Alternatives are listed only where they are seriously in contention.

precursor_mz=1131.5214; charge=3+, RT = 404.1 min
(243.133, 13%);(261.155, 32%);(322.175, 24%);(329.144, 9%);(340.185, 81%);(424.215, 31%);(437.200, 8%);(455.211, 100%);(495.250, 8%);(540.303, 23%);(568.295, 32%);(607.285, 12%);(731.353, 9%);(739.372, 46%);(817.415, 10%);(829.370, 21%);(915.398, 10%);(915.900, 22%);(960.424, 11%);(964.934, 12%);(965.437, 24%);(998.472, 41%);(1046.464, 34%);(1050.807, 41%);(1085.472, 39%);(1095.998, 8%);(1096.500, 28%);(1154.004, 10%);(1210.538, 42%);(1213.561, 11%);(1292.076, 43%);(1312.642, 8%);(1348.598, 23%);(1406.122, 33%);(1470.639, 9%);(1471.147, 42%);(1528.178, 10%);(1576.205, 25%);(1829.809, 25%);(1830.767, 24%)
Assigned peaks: {"243.13": "b2", "261.16": "y2", "322.18": "b3-H2O", "329.14": "internal-NDV", "340.19": "b3", "424.22": "y3", "455.21": "internal-PLED", "495.25": "y4", "568.30": "internal-PLEDL", "607.29": "y10++", "731.35": "internal-PLEDLY", "739.37": "y6", "829.37": "y14++", "915.40": "y16++", "964.93": "y17++", "965.44": "y17++ iso1", "1046.46": "y18++", "1050.81": "y27+++", "1085.47": "y9", "1096.00": "y19++", "1210.54": "y21++", "1213.56": "y10", "1292.08": "y22++", "1312.64": "y11", "1348.60": "y23++", "1406.12": "y24++", "1470.64": "y25++", "1829.81": "y16"}
Candidates:
#1 ELPLEDLYNDVYVGDESEVKGC[+57.0215]EPFAYNK, almost certain, 99%
PTMs: carbamidomethylation on C22
Elemental formula: C151H222N34O53S
Monoisotopic mass: 3391.5442 Da
Error: -0.5 ppm
Matched intensity: 75%
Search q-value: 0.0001
Protein match: Pyruvate dehydrogenase E1 component subunit alpha (TRIADDRAFT_63947, B3RY46)
Location: 355-383
Residues whose order the peaks leave open: E1-L2, N9-D10, G14-D15, E16-E18, G21-E23, P24-F25, N28-K29

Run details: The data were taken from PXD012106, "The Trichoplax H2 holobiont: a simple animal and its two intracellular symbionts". The sample comes from Trichoplax sp. H2. The sample: material: whole animals. Proteins were proteolysed with trypsin. How were the spectra acquired? On Q Exactive, using HCD.